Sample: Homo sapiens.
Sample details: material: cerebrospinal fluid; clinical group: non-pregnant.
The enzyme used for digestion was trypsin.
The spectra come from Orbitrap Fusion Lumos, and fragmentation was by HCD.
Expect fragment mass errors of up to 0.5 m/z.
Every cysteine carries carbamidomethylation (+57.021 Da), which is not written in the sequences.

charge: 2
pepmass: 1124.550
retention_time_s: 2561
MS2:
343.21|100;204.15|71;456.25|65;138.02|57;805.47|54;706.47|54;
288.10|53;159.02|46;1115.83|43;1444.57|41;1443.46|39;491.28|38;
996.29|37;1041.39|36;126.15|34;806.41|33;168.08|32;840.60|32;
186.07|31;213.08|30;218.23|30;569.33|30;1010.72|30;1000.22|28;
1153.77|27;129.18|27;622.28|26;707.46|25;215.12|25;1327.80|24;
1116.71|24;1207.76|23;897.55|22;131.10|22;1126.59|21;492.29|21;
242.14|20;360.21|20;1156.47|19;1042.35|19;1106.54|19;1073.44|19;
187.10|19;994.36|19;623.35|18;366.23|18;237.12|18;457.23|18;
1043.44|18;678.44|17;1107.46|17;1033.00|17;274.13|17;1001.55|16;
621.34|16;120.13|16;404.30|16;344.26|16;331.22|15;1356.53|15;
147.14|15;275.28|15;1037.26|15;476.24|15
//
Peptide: TLQIIHVSEADSGNYQ[Deamidated]CIAK
Probability correct: 85%
Other candidates: TLQIIHVSEADSGN[Deamidated]YQCIAK, 10%
Modifications: deamidation on Q16
Elemental formula: C96H154N26O34S
Calculated monoisotopic mass: 2247.0841 Da
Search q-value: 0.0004
Species: Homo sapiens
Order not shown by the fragments: T1-L2, E9-A10, S12-Q16
Ions assigned, taking the likeliest candidate: b3 at 343.21, b4 at 456.25, b7 at 805.47, b6 at 706.47, p-H2O 2+ at 1115.83, y13 isotope at 1444.57, y13 at 1443.46, y4 at 491.28, y9 at 1041.39, b7 isotope at 806.41, y15 2+ at 840.60, y2 at 218.23, b5 at 569.33, b6 isotope at 707.46, b2 at 215.12, y10 at 1156.47, y9 isotope at 1042.35, b4 isotope at 457.23, a6 at 678.44, y3 at 331.22, y12 at 1356.53, y1 at 147.14